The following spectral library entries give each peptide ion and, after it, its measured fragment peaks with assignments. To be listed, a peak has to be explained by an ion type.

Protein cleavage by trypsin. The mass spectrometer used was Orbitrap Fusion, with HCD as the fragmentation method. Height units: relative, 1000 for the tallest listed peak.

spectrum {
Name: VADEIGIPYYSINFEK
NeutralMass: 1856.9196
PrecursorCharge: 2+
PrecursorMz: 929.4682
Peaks
171.112 : 122 [b2];
276.154 : 77 [y2];
286.139 : 225 [b3];
387.186 : 106 [a4];
415.182 : 252 [b4];
528.268 : 77 [b5];
537.266 : 164 [y4];
557.293 : 116 [a6];
567.282 : 76 [b6-H2O];
585.287 : 142 [b6];
737.378 : 173 [y6];
1103.531 : 84 [b10-H2O];
1143.534 : 97 [y9-NH3];
1160.560 : 1000 [y9];
1330.665 : 262 [y11]
}
Certainty: 99%

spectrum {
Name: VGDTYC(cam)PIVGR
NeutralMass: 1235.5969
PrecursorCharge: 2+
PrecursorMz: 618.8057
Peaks
129.102 : 747 [a2];
133.043 : 98 [immonium C(cam)];
136.075 : 1000 [immonium Y];
157.097 : 155 [b2];
175.119 : 430 [y1];
232.140 : 157 [y2];
272.124 : 110 [b3];
541.345 : 488 [y5];
701.375 : 313 [y6];
864.441 : 262 [y7];
965.485 : 128 [y8];
1137.535 : 123 [y10]
}
Certainty: 99%

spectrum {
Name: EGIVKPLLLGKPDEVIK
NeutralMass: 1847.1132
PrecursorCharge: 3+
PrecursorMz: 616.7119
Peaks
169.061 : 148 [b2-H2O];
187.071 : 224 [b2];
260.197 : 241 [y2];
282.145 : 92 [b3-H2O];
299.207 : 78 [internal LGK];
300.155 : 425 [b3];
324.228 : 179 [internal PLL];
339.239 : 96 [internal KPL];
342.129 : 103 [internal PDE];
381.213 : 108 [b4-H2O];
399.224 : 102 [b4];
437.312 : 101 [internal PLLL];
441.198 : 198 [internal PDEV];
452.323 : 175 [internal KPLL];
488.307 : 121 [y4];
499.797 : 90 [y9++];
500.299 : 92 [y9++ M+1];
554.280 : 74 [internal PDEVI];
573.696 : 100 [y16+++];
610.707 : 477 [parent-H2O+++];
611.042 : 602 [parent-NH3+++];
622.427 : 114 [internal PLLLGK];
661.407 : 379 [y12++];
700.387 : 1000 [y6];
719.445 : 135 [b7-H2O];
725.455 : 253 [y13++];
737.453 : 111 [b7];
745.437 : 81 [b14++];
774.988 : 197 [y14++];
828.482 : 79 [y7];
832.527 : 190 [b8-H2O];
850.537 : 315 [b8];
885.502 : 504 [y8];
945.610 : 106 [b9-H2O];
963.620 : 179 [b9];
998.584 : 176 [y9];
1020.642 : 110 [b10]
}
Certainty: 99%

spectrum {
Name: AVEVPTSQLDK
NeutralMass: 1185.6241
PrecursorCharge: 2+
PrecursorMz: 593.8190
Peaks
129.102 : 152 [y1-H2O];
130.086 : 43 [y1-NH3];
143.118 : 712 [a2];
147.113 : 126 [y1];
171.076 : 50 [internal TS-H2O];
171.113 : 588 [b2];
189.087 : 70 [internal TS];
201.123 : 200 [internal VE-CO];
211.107 : 40 [internal VE-H2O];
216.097 : 31 [internal SQ];
229.118 : 112 [internal VE];
272.160 : 30 [a3];
282.144 : 33 [b3-H2O];
300.155 : 654 [b3];
371.228 : 69 [a4];
394.710 : 216 [y7++];
399.223 : 65 [b4];
414.197 : 50 [internal PTSQ];
503.286 : 26 [y4];
527.282 : 50 [internal PTSQL];
590.312 : 46 [y5];
642.306 : 74 [internal PTSQLD];
691.359 : 32 [y6];
770.400 : 46 [y7-H2O];
788.412 : 1000 [y7];
887.479 : 133 [y8];
998.509 : 51 [y9-H2O];
1016.521 : 170 [y9]
}
Certainty: 99%